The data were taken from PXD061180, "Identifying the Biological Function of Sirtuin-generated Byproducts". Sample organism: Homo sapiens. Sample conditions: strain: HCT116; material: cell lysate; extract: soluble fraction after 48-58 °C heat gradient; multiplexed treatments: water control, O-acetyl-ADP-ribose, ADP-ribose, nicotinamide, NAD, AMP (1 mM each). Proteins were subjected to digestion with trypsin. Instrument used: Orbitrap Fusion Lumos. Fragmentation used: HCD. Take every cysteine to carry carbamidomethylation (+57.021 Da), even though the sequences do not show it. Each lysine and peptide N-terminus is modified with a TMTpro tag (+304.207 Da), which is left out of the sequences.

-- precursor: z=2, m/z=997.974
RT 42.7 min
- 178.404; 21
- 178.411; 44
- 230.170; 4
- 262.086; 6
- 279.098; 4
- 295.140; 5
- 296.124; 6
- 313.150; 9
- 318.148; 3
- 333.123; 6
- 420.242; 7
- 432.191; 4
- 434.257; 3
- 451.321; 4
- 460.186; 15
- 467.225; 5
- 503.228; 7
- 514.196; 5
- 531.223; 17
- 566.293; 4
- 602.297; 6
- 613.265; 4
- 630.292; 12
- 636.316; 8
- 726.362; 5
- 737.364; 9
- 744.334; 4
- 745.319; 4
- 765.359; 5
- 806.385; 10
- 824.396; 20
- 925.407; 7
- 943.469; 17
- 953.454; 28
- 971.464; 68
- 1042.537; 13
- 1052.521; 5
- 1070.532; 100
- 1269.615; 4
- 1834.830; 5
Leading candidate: DSETSFVPTNM[Oxidation]AVNY (prob. 99%)
PTMs: oxidation on M11
Elemental formula: C80[13C]7H132N18[15N]2O31S
Monoisotopic mass: 1993.9264 Da
Cleavages seen: 8 of 14
From protein: Splicing factor C9orf78 (C9orf78, Q9NZ63)
Residues whose order the peaks leave open: S2-E3, P8-N10, M11-V13, N14-Y15
Assignments:
262.09 int NM[Oxidation]
279.10 y2-NH3
295.14 int PTN-H2O
296.12 y2
313.15 int PTN
318.15 int M[Oxidation]AV
333.12 int NM[Oxidation]A
420.24 b1
432.19 int NM[Oxidation]AV
460.19 int PTNM[Oxidation]
531.22 int PTNM[Oxidation]A
613.27 y5
630.29 int PTNM[Oxidation]AV
636.32 b3
737.36 b4
806.39 b5-H2O
824.40 b5
925.41 y8
943.47 a6
953.45 b6-H2O
971.46 b6
1042.54 a7
1052.52 b7-H2O
1070.53 b7